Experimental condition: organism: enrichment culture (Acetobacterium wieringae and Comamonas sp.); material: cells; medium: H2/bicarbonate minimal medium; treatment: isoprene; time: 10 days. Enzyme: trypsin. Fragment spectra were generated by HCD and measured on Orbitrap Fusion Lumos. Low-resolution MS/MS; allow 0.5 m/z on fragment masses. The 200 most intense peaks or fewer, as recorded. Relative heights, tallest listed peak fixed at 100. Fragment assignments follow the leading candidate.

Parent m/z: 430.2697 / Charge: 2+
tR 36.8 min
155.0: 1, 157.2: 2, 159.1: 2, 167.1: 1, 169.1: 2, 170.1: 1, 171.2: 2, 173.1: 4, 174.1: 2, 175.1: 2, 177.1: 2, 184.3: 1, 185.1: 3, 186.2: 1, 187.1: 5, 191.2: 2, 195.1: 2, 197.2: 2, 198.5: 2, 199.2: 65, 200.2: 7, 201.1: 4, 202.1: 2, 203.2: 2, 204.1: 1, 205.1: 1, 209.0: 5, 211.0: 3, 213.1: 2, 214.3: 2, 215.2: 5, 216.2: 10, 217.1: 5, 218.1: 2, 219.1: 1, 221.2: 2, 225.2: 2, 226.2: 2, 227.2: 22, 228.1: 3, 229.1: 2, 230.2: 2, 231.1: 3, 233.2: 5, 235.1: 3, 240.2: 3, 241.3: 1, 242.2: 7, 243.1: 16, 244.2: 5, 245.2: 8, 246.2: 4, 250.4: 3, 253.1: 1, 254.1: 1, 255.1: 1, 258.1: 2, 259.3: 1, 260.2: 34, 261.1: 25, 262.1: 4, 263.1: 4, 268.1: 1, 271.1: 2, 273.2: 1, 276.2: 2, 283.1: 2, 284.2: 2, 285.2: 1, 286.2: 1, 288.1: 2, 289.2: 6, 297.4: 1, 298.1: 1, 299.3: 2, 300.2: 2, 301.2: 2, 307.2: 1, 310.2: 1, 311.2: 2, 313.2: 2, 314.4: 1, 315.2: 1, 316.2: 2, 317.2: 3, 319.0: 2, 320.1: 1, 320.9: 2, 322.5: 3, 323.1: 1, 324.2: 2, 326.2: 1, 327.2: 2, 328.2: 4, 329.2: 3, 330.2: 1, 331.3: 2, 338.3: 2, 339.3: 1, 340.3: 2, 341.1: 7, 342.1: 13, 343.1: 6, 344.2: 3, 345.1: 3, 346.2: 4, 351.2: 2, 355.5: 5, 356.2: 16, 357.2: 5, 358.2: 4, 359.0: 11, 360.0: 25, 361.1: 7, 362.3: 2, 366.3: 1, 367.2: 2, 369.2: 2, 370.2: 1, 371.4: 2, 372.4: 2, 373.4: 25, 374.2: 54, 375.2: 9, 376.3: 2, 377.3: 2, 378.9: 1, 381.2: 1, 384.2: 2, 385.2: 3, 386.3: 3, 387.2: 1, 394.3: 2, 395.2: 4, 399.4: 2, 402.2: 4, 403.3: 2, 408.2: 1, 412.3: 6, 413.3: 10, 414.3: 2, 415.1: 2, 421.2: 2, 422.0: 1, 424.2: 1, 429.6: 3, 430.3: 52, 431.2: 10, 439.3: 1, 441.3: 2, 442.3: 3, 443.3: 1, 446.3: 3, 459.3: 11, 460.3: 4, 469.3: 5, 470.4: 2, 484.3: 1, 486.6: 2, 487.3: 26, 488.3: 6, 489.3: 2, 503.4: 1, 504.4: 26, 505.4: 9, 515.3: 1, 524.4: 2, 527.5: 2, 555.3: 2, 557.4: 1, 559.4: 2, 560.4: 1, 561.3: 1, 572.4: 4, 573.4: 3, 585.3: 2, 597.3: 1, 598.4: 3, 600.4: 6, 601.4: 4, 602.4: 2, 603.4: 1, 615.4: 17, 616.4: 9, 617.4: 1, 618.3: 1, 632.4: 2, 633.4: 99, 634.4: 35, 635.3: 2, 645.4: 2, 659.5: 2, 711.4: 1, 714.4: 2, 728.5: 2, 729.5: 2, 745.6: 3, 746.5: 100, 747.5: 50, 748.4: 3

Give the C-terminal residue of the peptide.
Lysine, i.e. K.

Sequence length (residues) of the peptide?
It has 7 residues.

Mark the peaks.
y2 260.2; y3 373.4; y4 504.4; y5 633.4; y6 746.5; b2 227.2; b3 356.2; b4 487.3; b5 600.4; y2-17 243.1; y5-18 615.4; b4-18 469.3; a2 199.2; a4 459.3; b3+i 357.2; b4-18+i 470.4; b4+i 488.3; y4+i 505.4; y5+i 634.4; y6+i 747.5

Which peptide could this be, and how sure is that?
ILEMLLK
Certainty: good

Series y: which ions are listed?
y2, y3, y4, y5 and y6.